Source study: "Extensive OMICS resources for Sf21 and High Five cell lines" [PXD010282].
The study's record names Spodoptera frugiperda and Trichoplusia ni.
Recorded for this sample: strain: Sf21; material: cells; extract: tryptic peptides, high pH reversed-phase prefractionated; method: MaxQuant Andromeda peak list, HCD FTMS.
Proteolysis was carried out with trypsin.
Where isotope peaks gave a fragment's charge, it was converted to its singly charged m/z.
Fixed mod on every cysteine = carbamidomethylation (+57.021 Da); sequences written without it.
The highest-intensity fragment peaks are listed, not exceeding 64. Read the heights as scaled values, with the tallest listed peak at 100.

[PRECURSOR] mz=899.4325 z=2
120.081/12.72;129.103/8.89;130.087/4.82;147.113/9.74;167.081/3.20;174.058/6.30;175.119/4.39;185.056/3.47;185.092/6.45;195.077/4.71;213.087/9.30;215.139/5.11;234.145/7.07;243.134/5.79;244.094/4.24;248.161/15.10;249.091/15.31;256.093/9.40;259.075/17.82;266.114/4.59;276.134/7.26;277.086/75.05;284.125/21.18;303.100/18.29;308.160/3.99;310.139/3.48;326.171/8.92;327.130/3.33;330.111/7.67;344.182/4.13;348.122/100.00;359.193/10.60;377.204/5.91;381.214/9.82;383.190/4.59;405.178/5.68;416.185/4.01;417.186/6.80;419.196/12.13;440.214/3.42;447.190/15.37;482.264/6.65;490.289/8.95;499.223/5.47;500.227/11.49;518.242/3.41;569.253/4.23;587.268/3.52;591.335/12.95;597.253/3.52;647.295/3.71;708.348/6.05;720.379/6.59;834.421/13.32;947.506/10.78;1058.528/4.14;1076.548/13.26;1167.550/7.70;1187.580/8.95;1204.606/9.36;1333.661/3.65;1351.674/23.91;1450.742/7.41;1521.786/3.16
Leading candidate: M(+15.99)EAVFQELNETLETK (0.99)
Modifications: oxidation on M1
Theoretical neutral mass: 1796.8502 Da
Error: +0.1 ppm
Residues whose order the peaks leave open: M1-E2
Ions assigned:
120.081/12.72 immonium F;129.103/8.89 y1-18;130.087/4.82 y1-17;147.113/9.74 y1;167.081/3.20 n/a;174.058/6.30 n/a;175.119/4.39 n/a;185.056/3.47 n/a;185.092/6.45 n/a;195.077/4.71 n/a;213.087/9.30 b2-64;215.139/5.11 TL internal;234.145/7.07 n/a;243.134/5.79 EL internal;244.094/4.24 NE internal;248.161/15.10 y2;249.091/15.31 a2;256.093/9.40 n/a;259.075/17.82 b2-18;266.114/4.59 n/a;276.134/7.26 FQ internal;277.086/75.05 b2;284.125/21.18 b3-64;303.100/18.29 n/a;308.160/3.99 n/a;310.139/3.48 n/a;326.171/8.92 ETL-18 internal;327.130/3.33 n/a;330.111/7.67 b3-18;344.182/4.13 ETL internal;348.122/100.00 b3;359.193/10.60 y3-18;377.204/5.91 y3;381.214/9.82 n/a;383.190/4.59 b4-64;405.178/5.68 FQE internal;416.185/4.01 n/a;417.186/6.80 n/a;419.196/12.13 a4;440.214/3.42 n/a;447.190/15.37 b4;482.264/6.65 n/a;490.289/8.95 y4;499.223/5.47 n/a;500.227/11.49 n/a;518.242/3.41 n/a;569.253/4.23 n/a;587.268/3.52 n/a;591.335/12.95 y5;597.253/3.52 n/a;647.295/3.71 n/a;708.348/6.05 n/a;720.379/6.59 y6;834.421/13.32 y7;947.506/10.78 y8;1058.528/4.14 y9-18;1076.548/13.26 y9;1167.550/7.70 n/a;1187.580/8.95 y10-17;1204.606/9.36 y10;1333.661/3.65 y11-18;1351.674/23.91 y11;1450.742/7.41 y12;1521.786/3.16 y13